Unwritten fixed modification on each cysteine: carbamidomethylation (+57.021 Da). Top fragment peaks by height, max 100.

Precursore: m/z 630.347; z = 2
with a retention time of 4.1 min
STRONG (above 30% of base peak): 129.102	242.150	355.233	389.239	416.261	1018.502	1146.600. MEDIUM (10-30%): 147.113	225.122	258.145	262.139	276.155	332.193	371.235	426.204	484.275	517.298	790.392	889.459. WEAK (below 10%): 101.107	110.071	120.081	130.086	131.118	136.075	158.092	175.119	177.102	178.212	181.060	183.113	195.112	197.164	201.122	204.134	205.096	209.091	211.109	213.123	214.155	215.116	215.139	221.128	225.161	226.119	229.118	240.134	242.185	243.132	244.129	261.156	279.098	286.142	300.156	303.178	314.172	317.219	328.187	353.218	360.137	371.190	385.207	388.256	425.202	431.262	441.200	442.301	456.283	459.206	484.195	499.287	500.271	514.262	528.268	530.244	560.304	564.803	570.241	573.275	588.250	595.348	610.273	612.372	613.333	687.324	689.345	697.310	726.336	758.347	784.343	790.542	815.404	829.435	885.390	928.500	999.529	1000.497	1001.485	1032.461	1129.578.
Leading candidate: IKEVTEEVANK (very high)
PTMs: none; Elemental formula: C54H94N14O20; Theoretical neutral mass: 1258.6769 Da; Backbone bonds with an ion: 10 of 10; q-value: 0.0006; Measured neutral mass: 1258.679 Da; Order taken from the database: none
Annotated peaks:
immonium K: 101.107
y_1-18: 129.102
y_1-17: 130.086
y_1: 147.113
b_2-17: 225.161
b_2: 242.185
y_2-17: 244.129
y_2: 261.156
int. EVA: 300.156
y_3: 332.193
b_3-18: 353.218
int. TEE: 360.137
y_4: 431.262
int. EVTE: 459.206
b_9^2: 500.271
y_5: 560.304
y_10-18^2: 564.803
y_6: 689.345
y_7: 790.392
b_7: 829.435
y_8: 889.459
b_8: 928.500
b_9: 999.529
y_9-18: 1000.497
y_9-17: 1001.485
y_9: 1018.502
y_10-17: 1129.578
y_10: 1146.600

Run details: Conditions of this sample: material: cells. Proteolytic enzyme: trypsin. Mass spectrometer: Orbitrap Fusion Lumos.